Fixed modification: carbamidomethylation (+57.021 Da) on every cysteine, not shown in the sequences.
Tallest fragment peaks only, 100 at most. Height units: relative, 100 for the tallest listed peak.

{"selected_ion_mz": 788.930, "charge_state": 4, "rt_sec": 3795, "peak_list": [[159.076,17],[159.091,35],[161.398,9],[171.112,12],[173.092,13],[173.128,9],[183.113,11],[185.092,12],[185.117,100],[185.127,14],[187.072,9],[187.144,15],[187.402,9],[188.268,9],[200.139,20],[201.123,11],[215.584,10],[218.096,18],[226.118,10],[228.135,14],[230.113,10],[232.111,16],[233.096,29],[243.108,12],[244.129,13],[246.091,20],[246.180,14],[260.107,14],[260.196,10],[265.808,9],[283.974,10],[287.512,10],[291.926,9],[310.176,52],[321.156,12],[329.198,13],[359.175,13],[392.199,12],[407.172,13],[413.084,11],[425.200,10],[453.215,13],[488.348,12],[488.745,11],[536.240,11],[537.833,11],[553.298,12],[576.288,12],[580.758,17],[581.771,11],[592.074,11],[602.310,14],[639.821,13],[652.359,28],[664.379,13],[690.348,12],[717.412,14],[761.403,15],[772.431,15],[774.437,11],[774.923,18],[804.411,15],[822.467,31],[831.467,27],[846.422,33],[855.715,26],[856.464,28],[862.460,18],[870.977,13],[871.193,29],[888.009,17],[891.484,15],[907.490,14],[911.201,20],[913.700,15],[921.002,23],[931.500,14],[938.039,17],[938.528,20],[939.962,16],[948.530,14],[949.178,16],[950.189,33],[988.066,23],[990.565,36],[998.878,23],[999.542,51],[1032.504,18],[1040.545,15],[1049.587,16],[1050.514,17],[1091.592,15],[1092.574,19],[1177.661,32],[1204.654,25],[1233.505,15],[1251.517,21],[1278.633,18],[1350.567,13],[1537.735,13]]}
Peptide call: SAFGNVNRWFVTILNQKQVQAVVKDYK [0.99]
Modified residues: none; Molecular formula: C145H226N40O39; Calculated mass: 3151.6931 Da; Explained intensity: 24%; Bond coverage: 15 of 26; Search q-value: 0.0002; Protein: Elongation factor 1-gamma (eEF1gamma, Q9NJH0); Protein positions: 178-204; Species: Drosophila melanogaster; Measured neutral mass: 3151.691 Da; Order not shown by the fragments: S1-A2, F3-V6, N7-R8, F10-V11, Q16-K17, V19-Q20, A21-V22, Y26-K27
What each peak is: b2 159.076, immonium W 159.091, y2 310.176, y3 425.200, y4 553.298, b6 576.288, b10-NH3^2+ 581.771, b11^2+ 639.821, y5 652.359, b12^2+ 690.348, y12^2+ 717.412, y13^2+ 774.437, y7 822.467, b8 846.422, y16^2+ 938.039, b25^3+ 948.530, y25^3+ 998.878, b9 1032.504, y9 1049.587, y10 1177.661, b11 1278.633

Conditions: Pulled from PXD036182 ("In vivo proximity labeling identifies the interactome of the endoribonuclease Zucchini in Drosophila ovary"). Organism: Drosophila melanogaster. Sample conditions: material: ovary; extract: streptavidin-enriched biotinylated peptides. Digestion of the proteins employed trypsin. MS/MS on Orbitrap Eclipse, fragmentation by HCD.